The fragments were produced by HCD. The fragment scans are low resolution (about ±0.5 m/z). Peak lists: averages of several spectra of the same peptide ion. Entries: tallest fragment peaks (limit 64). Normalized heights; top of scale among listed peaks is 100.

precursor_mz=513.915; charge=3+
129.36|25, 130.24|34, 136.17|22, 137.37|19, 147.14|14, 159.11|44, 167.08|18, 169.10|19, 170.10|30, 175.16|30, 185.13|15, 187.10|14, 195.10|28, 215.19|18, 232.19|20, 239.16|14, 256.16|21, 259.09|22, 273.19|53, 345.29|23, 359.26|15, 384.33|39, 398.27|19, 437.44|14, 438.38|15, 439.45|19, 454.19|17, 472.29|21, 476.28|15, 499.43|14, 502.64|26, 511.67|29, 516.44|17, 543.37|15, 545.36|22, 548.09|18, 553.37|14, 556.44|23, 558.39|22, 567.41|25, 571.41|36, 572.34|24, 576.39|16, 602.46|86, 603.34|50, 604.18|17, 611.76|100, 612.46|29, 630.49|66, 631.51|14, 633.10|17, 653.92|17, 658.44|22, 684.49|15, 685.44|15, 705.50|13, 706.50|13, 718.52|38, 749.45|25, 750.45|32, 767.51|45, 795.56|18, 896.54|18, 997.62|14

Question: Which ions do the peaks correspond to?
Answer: 159.11 [Imm-W]; 175.16 [y(1)]; 215.19 [y(2)-NH3 or b(3)²⁺]; 232.19 [y(2)]; 273.19 [a(2)]; 345.29 [y(3)]; 384.33 [y(7)²⁺]; 499.43 [y(9)²⁺]; 543.37 [b(4)]; 556.44 [y(10)²⁺]; 630.49 [y(6)]; 631.51 [y(6) iso1]; 767.51 [y(7)]; 896.54 [y(8)]; 997.62 [y(9)]

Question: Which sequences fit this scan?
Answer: NWQNTEHDGLLGR, 0.99

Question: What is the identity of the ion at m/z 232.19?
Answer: The peak at m/z 232.19 belongs to y(2), i.e. the last 2 residues (GR), charge 1+.

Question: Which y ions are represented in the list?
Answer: y1, y2, y3, y6, y7, y8, y9 and y10.

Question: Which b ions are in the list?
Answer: b4.